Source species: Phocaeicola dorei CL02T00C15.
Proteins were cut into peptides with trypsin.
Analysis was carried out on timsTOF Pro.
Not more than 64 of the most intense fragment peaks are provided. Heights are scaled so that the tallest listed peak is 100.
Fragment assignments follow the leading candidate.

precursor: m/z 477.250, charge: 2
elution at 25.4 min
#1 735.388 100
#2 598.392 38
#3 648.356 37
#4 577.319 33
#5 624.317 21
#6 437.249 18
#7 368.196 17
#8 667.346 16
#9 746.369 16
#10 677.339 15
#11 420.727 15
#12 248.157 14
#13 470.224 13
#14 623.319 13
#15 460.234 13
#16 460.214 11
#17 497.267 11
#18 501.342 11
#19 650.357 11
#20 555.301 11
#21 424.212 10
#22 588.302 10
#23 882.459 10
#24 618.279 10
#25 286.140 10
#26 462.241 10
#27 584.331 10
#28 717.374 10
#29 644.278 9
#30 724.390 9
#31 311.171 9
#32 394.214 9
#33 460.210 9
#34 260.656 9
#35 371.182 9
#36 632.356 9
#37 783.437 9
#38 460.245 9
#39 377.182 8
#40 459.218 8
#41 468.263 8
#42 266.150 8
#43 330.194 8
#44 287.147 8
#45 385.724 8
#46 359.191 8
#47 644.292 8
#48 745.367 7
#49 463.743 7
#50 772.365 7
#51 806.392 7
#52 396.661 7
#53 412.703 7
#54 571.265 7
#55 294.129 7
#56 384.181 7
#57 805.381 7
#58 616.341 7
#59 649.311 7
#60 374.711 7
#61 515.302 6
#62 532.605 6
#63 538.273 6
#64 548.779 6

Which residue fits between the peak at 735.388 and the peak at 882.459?
The observed gap, 147.071, agrees with the residue mass of phenylalanine (F), 147.068.

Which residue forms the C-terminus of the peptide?
The residue is lysine (K).

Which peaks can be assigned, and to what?
y2 +TK (248.157), y5 +VTE (577.319), y6 +A (648.356), y7 +S (735.388), y7 2+ (368.196), y8 +F (882.459), b4 (377.182), y3-H2O (359.191), y7-H2O (717.374)

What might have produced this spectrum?
AFSAVTETK
Confidence in the match: almost certain